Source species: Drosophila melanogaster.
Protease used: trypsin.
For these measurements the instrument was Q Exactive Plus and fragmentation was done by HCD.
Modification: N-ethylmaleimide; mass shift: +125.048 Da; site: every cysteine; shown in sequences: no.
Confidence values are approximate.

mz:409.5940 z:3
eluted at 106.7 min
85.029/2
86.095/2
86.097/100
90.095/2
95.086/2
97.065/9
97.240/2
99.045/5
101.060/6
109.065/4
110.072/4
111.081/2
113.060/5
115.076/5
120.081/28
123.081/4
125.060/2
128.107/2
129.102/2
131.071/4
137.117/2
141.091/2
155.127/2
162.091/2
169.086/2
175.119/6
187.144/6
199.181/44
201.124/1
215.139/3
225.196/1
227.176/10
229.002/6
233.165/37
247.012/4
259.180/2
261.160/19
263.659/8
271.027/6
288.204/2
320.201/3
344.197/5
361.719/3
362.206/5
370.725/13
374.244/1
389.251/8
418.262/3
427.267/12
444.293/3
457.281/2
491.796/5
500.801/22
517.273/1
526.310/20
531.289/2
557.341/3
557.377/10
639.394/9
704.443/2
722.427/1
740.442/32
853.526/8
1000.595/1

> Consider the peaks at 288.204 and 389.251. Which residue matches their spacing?
For a gap of 101.047, the match is threonine (T), with residue mass 101.048.

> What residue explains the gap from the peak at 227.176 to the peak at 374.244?
Subtraction gives 147.068, which matches the residue mass of phenylalanine (F) (147.068).

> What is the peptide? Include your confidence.
#1 IIFLTIHTLR [99%]

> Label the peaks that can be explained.
imm(L/I) = 86.097; imm(H) = 110.072; imm(F) = 120.081; y(1) = 175.119; internal-LT-CO = 187.144; a(2) = 199.181; internal-LT = 215.139; b(2) = 227.176; internal-IF-CO = 233.165; internal-IF = 261.160; y(4)^2 = 263.659; y(2) = 288.204; y(5)^2 = 320.201; internal-FLT-H2O = 344.197; y(6)-H2O^2 = 361.719; internal-FLT = 362.206; y(6)^2 = 370.725; b(3) = 374.244; y(3) = 389.251; y(7)-H2O^2 = 418.262; y(7)^2 = 427.267; y(8)-H2O^2 = 491.796; y(8)^2 = 500.801; y(4) = 526.310; y(9)^2 = 557.341; y(5) = 639.394; y(6)-H2O = 722.427; y(6) = 740.442; y(7) = 853.526; y(8) = 1000.595

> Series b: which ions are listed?
b2 and b3.

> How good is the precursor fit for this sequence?
The m/z should be 409.5922 in theory, so the error is +4.5 ppm.

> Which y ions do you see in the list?
y1, y2, y3, y4, y5, y6, y7, y8 and y9.

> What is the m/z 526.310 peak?
The peak at m/z 526.310 is y(4): the last 4 residues (HTLR), charge 1+.